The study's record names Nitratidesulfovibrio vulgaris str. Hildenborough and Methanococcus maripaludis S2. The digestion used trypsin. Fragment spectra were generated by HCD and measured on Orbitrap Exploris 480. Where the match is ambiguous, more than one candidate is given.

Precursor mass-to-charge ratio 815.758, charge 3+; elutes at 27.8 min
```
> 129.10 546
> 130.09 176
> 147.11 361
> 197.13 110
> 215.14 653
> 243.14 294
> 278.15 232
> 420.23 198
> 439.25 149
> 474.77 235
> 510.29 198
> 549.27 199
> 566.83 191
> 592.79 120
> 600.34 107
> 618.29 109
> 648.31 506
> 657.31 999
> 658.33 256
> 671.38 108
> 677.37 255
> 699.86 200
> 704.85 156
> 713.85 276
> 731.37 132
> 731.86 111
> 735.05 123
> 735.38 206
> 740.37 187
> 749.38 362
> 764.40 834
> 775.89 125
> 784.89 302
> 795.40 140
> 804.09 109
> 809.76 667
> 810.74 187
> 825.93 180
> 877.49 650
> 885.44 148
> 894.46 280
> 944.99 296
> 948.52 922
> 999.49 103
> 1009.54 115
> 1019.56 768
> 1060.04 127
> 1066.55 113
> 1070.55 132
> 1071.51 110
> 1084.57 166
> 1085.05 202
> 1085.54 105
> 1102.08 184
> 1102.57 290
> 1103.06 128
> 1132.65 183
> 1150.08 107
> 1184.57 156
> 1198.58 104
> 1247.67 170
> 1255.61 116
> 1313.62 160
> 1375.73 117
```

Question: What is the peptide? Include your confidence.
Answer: ELADKTHGFAGADLAALSKEAAMK
Confidence: 0.99

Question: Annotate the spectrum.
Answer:
657.31 → b13²⁺
948.52 → y9
764.40 → y7
1019.56 → y10
809.76 → prec-H2O³⁺
215.14 → a2
877.49 → y8
129.10 → y1-H2O
648.31 → b13-H2O²⁺
749.38 → b15²⁺
147.11 → y1
784.89 → b16²⁺
944.99 → y19²⁺
243.14 → b2
894.46 → y18²⁺
713.85 → b14²⁺
677.37 → y6
474.77 → y9²⁺
278.15 → y2
735.38 → y22³⁺ 13C
549.27 → y5
420.23 → y4
510.29 → y10²⁺
566.83 → y11²⁺
740.37 → b15-H2O²⁺
1132.65 → y11
825.93 → y17²⁺
130.09 → y1-NH3
1247.67 → y12
1084.57 → b22²⁺
1313.62 → b13
704.85 → b14-H2O²⁺
439.25 → y8²⁺
795.40 → b7
775.89 → b16-H2O²⁺
735.05 → y22³⁺
1375.73 → y14
1066.55 → y21²⁺
1150.08 → b23²⁺
999.49 → b9